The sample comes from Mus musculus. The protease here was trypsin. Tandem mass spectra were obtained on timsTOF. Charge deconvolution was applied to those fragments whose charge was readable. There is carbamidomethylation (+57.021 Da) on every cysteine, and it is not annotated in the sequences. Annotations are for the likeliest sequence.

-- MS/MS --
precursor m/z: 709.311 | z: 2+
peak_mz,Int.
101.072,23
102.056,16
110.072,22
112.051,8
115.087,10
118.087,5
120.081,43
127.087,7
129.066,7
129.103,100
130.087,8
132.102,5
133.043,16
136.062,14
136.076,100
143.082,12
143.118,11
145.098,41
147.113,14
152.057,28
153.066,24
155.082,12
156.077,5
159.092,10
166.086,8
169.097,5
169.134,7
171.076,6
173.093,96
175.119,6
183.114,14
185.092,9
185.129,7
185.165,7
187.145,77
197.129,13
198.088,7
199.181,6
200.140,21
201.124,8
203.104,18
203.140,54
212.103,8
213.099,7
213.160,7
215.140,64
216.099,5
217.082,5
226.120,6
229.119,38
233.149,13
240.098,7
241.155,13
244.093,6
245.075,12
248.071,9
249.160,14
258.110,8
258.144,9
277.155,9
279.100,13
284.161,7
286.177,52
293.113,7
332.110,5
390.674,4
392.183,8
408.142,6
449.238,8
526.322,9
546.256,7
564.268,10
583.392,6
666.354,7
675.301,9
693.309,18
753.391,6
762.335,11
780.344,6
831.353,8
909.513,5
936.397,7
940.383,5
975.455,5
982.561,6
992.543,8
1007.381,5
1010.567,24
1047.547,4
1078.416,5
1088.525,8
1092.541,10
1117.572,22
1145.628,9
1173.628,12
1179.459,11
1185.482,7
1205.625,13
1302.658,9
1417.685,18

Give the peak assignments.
[(203.140, "y_2"), (173.093, "b_2"), (286.177, "b_3"), (449.238, "b_4"), (564.268, "b_5"), (693.309, "b_6"), (780.344, "b_7"), (185.129, "y_2-H2O"), (155.082, "b_2-H2O"), (546.256, "b_5-H2O"), (675.301, "b_6-H2O"), (762.335, "b_7-H2O"), (145.098, "a_2"), (332.110, "DES internal"), (392.183, "LYD internal"), (408.142, "YDE internal"), (102.056, "imm. E"), (133.043, "imm. C(cam)"), (136.076, "imm. Y")]

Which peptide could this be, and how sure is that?
TALYDESCSSTLA
Match confidence: firm
Also possible: none